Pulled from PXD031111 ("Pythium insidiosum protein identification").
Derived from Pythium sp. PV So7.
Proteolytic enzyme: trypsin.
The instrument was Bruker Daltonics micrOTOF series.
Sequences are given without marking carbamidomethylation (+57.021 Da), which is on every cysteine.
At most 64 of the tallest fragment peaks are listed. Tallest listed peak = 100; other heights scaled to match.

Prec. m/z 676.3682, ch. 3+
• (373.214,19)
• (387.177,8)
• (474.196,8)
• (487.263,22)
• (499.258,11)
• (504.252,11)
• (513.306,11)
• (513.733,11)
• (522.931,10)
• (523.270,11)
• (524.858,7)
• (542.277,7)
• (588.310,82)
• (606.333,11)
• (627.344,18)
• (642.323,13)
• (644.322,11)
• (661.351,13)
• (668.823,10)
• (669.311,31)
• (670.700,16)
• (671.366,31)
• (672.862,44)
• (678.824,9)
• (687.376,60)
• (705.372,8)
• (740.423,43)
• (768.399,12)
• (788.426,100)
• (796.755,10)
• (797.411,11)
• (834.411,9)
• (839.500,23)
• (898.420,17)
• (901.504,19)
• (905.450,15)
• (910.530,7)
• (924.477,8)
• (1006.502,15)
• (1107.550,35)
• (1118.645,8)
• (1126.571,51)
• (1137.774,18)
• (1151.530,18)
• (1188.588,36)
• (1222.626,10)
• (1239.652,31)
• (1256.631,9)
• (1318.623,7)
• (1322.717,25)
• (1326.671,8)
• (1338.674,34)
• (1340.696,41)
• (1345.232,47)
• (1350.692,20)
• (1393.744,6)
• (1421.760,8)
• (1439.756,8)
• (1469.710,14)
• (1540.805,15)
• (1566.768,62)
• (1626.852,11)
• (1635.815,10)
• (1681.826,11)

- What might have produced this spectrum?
  VGKDVQIVGDDLTVTNPTR [99%]

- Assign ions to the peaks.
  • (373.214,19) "y3"
• (387.177,8) "n/a"
• (474.196,8) "n/a"
• (487.263,22) "y4"
• (499.258,11) "n/a"
• (504.252,11) "n/a"
• (513.306,11) "n/a"
• (513.733,11) "n/a"
• (522.931,10) "n/a"
• (523.270,11) "n/a"
• (524.858,7) "n/a"
• (542.277,7) "n/a"
• (588.310,82) "y5"
• (606.333,11) "n/a"
• (627.344,18) "b6"
• (642.323,13) "n/a"
• (644.322,11) "y12^2"
• (661.351,13) "n/a"
• (668.823,10) "n/a"
• (669.311,31) "n/a"
• (670.700,16) "p-NH3^3"
• (671.366,31) "n/a"
• (672.862,44) "n/a"
• (678.824,9) "n/a"
• (687.376,60) "y6"
• (705.372,8) "n/a"
• (740.423,43) "b7"
• (768.399,12) "n/a"
• (788.426,100) "y7"
• (796.755,10) "n/a"
• (797.411,11) "n/a"
• (834.411,9) "n/a"
• (839.500,23) "b8"
• (898.420,17) "n/a"
• (901.504,19) "y8"
• (905.450,15) "n/a"
• (910.530,7) "n/a"
• (924.477,8) "n/a"
• (1006.502,15) "n/a"
• (1107.550,35) "n/a"
• (1118.645,8) "n/a"
• (1126.571,51) "b11"
• (1137.774,18) "n/a"
• (1151.530,18) "n/a"
• (1188.588,36) "y11"
• (1222.626,10) "b12-NH3"
• (1239.652,31) "b12"
• (1256.631,9) "n/a"
• (1318.623,7) "n/a"
• (1322.717,25) "b13-H2O"
• (1326.671,8) "n/a"
• (1338.674,34) "n/a"
• (1340.696,41) "b13"
• (1345.232,47) "n/a"
• (1350.692,20) "n/a"
• (1393.744,6) "n/a"
• (1421.760,8) "b14-H2O"
• (1439.756,8) "b14"
• (1469.710,14) "n/a"
• (1540.805,15) "b15"
• (1566.768,62) "n/a"
• (1626.852,11) "n/a"
• (1635.815,10) "n/a"
• (1681.826,11) "n/a"

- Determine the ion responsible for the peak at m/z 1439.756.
  The identity of the m/z 1439.756 peak is b14: the first 14 residues (VGKDVQIVGDDLTV), charge 1+.

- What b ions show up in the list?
  b6, b7, b8, b11, b12, b13, b14 and b15.

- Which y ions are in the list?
  y3, y4, y5, y6, y7, y8, y11 and y12.

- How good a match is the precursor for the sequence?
  Computed m/z 676.3638, giving +6.5 ppm error.